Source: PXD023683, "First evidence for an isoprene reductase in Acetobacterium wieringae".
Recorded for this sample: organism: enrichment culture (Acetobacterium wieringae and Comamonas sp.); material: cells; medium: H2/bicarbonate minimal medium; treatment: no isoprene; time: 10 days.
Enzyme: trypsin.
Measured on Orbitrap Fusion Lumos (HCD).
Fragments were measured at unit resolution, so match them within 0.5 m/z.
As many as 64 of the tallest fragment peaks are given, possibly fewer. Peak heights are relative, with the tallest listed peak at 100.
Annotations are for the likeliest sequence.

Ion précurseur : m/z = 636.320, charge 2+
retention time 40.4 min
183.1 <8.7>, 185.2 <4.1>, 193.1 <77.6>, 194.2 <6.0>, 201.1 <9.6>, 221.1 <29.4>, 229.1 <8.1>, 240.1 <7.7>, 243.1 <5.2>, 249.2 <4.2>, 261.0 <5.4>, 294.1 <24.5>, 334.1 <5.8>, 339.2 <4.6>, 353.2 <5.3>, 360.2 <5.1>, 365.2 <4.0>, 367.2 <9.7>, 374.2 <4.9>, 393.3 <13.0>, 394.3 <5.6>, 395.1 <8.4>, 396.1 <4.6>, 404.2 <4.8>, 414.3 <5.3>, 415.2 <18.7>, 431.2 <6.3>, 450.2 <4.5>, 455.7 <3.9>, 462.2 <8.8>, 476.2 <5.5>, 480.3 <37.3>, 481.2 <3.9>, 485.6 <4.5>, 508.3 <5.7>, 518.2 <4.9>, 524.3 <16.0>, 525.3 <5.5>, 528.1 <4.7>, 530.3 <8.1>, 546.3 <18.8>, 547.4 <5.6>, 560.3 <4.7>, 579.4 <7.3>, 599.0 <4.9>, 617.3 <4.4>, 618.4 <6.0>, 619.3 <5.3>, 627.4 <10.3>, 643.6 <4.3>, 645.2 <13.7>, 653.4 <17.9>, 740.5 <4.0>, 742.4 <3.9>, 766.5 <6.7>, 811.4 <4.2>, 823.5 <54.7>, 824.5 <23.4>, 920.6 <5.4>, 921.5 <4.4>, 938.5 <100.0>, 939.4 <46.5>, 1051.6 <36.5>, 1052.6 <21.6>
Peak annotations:
a2	193.1
b2	221.1
y2	294.1
b3	334.1
y3	393.3
b4-H2O	431.2
y4	524.3
y4 M+1	525.3
b6	619.3
parent-H2O^2+	627.4
y5	653.4
y6	766.5
y7	823.5
y7 M+1	824.5
y8	938.5
y8 M+1	939.4
y9	1051.6
y9 M+1	1052.6
Ranked matches:
- GYIDGLEMVFK (secure, 99%)
Chemical formula: C59H90N12O17S | Calculated mass: 1270.6268 Da | Matched intensity: 61%